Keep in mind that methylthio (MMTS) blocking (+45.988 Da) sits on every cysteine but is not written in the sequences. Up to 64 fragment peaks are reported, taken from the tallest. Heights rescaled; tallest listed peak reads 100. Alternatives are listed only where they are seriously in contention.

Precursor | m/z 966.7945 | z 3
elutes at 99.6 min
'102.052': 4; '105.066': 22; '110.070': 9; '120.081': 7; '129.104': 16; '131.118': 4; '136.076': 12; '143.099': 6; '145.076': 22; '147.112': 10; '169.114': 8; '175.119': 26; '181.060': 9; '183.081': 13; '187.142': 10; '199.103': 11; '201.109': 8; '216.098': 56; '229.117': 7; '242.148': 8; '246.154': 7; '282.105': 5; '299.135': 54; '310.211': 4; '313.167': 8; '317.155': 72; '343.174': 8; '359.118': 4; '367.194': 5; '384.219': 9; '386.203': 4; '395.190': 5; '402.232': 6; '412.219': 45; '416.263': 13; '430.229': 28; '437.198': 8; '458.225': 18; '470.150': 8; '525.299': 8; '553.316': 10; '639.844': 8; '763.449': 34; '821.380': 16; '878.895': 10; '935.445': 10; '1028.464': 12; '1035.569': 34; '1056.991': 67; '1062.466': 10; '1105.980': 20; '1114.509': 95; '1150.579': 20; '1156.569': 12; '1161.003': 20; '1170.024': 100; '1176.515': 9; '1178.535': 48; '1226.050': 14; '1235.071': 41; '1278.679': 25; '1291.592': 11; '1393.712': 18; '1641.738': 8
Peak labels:
  175.119 y1
  246.154 y2
  416.263 y4
  553.316 y5
  763.449 y7
  1035.569 y10
  1150.579 y11
  1278.679 y12
  639.844 y12++
  1393.712 y13
  821.380 y15++
  878.895 y16++
  935.445 y17++
  1028.464 y19++
  1056.991 y20++
  1114.509 y21++
  1178.535 y22++
  1235.071 y23++
  216.098 b2
  430.229 b4
  1291.592 b24++
  1105.980 y21-NH3++
  1170.024 y22-NH3++
  1226.050 y23-H2O++
  299.135 b3-H2O
  412.219 b4-H2O
  525.299 b5-H2O
  402.232 a4
  229.117 internal-ID
  242.148 internal-IQ
  359.118 internal-N(deam)GGE
  458.225 internal-VDKD
  110.070 H immonium
Peptide matches:
- SQTLIQN(deam)GGEIDCVDKDGNTPLHVAAR: 99%
Modifications: deamidation on N7; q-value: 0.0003; Protein: Serine/threonine-protein phosphatase 6 regulatory ankyrin repeat subunit B (ANKRD44, Q5F478); Protein's organism: Gallus gallus; Order taken from the database: S1-Q2, T3-L4, G9-E10, C13-V14, G18-T20, P21-L22

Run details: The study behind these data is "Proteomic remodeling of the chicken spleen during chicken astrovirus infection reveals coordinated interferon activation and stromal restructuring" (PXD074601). Organism(s): Gallus gallus. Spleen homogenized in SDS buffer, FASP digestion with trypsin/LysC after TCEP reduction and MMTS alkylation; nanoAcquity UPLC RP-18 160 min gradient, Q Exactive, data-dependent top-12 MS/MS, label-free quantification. Recorded for this sample: strain: specific-pathogen-free White Leghorn; material: spleen; time: 4 days post-infection. Digest: trypsin. Acquired on Q Exactive.